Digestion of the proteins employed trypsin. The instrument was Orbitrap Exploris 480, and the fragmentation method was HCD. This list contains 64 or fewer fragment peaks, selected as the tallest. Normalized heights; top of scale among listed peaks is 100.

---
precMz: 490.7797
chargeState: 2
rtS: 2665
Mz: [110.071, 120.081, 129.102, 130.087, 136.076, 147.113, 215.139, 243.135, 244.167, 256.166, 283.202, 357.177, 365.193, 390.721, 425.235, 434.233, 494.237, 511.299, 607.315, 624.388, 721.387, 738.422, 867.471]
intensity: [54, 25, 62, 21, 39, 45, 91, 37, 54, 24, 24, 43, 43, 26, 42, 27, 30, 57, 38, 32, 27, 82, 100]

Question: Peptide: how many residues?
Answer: The peptide is 9 residues long.

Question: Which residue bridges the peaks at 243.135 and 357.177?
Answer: The residue matching the gap of 114.042 is asparagine (N), residue mass 114.043.

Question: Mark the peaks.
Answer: 110.071 imm(H) | 129.102 y1-H2O | 130.087 y1-NH3 | 147.113 y1 | 215.139 a2 | 243.135 b2 | 357.177 b3 | 365.193 internal NIH | 425.235 y8-H2O²⁺ | 434.233 y8²⁺ | 494.237 internal ENIH | 511.299 y5 | 607.315 b5 | 624.388 y6 | 721.387 y7-NH3 | 738.422 y7 | 867.471 y8

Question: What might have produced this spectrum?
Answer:
1. IENIHIGGK (0.99)